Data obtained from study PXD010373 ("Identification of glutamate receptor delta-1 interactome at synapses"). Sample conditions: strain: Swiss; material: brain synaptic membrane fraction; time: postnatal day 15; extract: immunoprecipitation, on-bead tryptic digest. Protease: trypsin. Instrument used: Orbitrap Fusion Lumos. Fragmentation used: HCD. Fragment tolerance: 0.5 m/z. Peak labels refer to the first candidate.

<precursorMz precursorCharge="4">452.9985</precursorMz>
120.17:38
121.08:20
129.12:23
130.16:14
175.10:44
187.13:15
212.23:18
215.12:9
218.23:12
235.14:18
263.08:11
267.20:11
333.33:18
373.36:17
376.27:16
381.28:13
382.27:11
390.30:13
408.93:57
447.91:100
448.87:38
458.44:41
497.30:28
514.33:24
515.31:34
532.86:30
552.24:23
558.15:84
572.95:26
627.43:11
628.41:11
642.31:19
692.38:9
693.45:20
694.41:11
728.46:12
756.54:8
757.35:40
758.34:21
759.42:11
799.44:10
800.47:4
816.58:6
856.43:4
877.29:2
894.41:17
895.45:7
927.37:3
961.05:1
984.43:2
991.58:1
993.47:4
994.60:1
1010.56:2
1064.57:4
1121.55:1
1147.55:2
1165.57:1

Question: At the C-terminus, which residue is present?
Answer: Arginine, written R.

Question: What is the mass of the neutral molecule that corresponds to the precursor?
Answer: 1807.965 Da. Working: subtract the proton mass 1.00728 from the m/z, then multiply by 4.

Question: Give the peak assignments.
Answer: 175.10 (y1) | 212.23 (b3++) | 267.20 (b2) | 333.33 (b5++) | 373.36 (y6++) | 390.30 (b6++) | 408.93 (y7++) | 447.91 (b7++) | 458.44 (y8++) | 497.30 (b8++) | 514.33 (y4-NH3) | 515.31 (y13+++) | 532.86 (b9++) | 558.15 (y14+++) | 572.95 (y10++) | 627.43 (y5-NH3) | 728.46 (y6-NH3) | 799.44 (y7-NH3) | 800.47 (y7-NH3 isotope) | 816.58 (y7) | 877.29 (b7-NH3) | 894.41 (b7) | 895.45 (b7 isotope) | 993.47 (b8) | 994.60 (b8 isotope) | 1064.57 (b9) | 1165.57 (b10)

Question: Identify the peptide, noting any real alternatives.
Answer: HERIENDVATILSRR, 99%

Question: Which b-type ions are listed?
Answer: b2, b3, b5, b6, b7, b8, b9 and b10.

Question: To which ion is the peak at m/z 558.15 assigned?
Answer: The peak at m/z 558.15 is assigned to y14+++, which represents the last 14 residues (ERIENDVATILSRR), charge 3+.